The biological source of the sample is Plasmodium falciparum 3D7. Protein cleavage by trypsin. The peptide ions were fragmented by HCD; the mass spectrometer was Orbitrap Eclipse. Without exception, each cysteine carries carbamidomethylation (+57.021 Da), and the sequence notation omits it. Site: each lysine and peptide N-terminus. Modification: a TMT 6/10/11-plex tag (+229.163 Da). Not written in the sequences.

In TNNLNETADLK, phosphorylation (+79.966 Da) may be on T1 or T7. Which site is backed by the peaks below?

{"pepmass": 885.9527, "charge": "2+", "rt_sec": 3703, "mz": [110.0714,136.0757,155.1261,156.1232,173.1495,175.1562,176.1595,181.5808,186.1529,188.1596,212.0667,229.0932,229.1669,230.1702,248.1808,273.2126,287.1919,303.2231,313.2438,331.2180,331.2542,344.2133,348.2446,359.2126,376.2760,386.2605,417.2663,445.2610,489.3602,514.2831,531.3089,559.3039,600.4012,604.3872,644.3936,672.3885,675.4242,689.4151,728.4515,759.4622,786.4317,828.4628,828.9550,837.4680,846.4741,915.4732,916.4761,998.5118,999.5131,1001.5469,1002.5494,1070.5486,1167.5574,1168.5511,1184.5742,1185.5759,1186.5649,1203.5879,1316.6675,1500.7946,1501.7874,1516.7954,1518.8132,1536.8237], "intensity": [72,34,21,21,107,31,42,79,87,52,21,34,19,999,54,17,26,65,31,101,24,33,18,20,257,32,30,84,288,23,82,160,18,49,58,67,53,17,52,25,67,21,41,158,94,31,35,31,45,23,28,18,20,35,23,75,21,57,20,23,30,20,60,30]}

T7 is the modified position, so the peptide reads TNNLNET[Phospho]ADLK. The ion evidence from b1 at 331.2180, b2 at 445.2610 and b3 at 559.3039 matches a modified T7 and not a modification on T1.

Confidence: 99%
Interpreted peaks: 376.28 -> y1; 489.36 -> y2; 604.39 -> y3; 675.42 -> y4; 331.22 -> b1; 445.26 -> b2; 559.30 -> b3; 672.39 -> b4; 786.43 -> b5; 915.47 -> b6; 1001.55 -> y7-H3PO4; 998.51 -> b7-H3PO4; 1184.57 -> b9-H3PO4; 303.22 -> a1; 417.27 -> a2; 531.31 -> a3; 644.39 -> a4; 230.17 -> tag ion; 916.48 -> b6 iso1; 1002.55 -> y7-H3PO4 iso1